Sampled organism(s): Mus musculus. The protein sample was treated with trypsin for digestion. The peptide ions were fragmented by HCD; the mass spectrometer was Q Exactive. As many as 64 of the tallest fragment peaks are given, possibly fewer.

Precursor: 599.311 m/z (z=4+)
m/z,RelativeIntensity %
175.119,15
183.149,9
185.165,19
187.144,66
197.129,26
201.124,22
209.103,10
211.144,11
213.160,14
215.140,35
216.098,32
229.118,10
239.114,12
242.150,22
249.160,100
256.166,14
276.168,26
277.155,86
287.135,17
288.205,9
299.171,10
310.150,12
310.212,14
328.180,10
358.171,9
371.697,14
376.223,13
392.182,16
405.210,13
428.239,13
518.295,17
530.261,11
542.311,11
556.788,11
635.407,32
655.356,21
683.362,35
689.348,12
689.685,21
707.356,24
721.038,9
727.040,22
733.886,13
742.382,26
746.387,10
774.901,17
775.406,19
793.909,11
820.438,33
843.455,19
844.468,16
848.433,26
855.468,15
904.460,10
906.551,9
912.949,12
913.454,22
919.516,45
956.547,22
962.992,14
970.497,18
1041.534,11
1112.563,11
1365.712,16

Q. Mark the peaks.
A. 175.119 = y1, 216.098 = b2, 287.135 = b3, 288.205 = y2, 358.171 = b4, 727.040 = y20+++, 746.387 = y13++, 774.901 = y14++, 775.406 = y14++ isotope, 848.433 = y15++, 906.551 = y8, 912.949 = y16++, 913.454 = y16++ isotope

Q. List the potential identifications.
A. SQAALVEFGADFDHSAIPIHIR
Match probability: 0.99
Runners-up: none close
Looks chimeric with: LTLYDIAHTPGVAADLSHIETR, charge 4, m/z 599.07; its peaks: 215.140 = b2, 276.168 = y2, 405.210 = y3, 518.295 = y4, 655.356 = y5, 742.382 = y6, 855.468 = y7, 970.497 = y8, 1041.534 = y9, 1112.563 = y10, 1365.712 = y13